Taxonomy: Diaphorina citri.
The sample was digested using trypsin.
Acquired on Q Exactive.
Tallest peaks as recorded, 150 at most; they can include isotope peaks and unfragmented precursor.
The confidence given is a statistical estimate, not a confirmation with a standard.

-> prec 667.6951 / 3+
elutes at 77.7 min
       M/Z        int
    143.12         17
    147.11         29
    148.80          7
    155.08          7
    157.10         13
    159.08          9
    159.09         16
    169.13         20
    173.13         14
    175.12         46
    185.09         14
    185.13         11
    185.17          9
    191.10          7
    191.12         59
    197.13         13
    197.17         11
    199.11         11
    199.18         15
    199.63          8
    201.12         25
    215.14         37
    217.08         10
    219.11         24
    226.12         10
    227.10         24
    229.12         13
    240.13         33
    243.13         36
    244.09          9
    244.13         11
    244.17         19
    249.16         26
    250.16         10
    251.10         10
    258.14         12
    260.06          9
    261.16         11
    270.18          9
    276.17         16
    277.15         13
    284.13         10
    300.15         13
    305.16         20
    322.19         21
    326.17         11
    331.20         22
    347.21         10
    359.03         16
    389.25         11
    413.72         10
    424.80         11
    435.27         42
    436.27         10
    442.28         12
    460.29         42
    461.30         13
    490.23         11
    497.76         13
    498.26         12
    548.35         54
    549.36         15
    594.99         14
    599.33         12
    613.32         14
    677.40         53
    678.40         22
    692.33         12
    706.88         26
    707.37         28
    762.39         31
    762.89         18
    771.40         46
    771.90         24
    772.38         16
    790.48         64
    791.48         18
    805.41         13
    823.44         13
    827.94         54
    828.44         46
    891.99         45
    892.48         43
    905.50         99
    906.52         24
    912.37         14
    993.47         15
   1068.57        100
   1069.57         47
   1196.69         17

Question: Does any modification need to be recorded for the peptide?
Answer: Modifications to report: none.

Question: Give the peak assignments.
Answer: 175.12 -> y1; 322.19 -> y2; 435.27 -> y3; 548.35 -> y4; 677.40 -> y5; 790.48 -> y6; 905.50 -> y7; 1068.57 -> y8; 1196.69 -> y9; 706.88 -> y11^2+; 771.40 -> y12^2+; 827.94 -> y13^2+; 891.99 -> y14^2+; 594.99 -> y14^3+; 219.11 -> b2; 347.21 -> b3; 460.29 -> b4; 805.41 -> b7; 305.16 -> y2-NH3; 762.39 -> y12-H2O^2+; 442.28 -> b4-H2O; 191.12 -> a2; 201.12 -> internal-DL-CO; 215.14 -> internal-LE-CO; 217.08 -> internal-ES; 229.12 -> internal-DL; 240.13 -> internal-EK-H2O; 243.13 -> internal-LE; 258.14 -> internal-EK; 261.16 -> internal-IF; 276.17 -> internal-FK; 389.25 -> internal-FKL; 461.30 -> b4 isotope; 549.36 -> y4 isotope; 678.40 -> y5 isotope; 762.89 -> y12-H2O^2+ isotope; 771.90 -> y12^2+ isotope; 791.48 -> y6 isotope; 892.48 -> y14^2+ isotope; 1069.57 -> y8 isotope

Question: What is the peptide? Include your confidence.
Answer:
- AFKLESEKYDLEIIFR, very high, 99%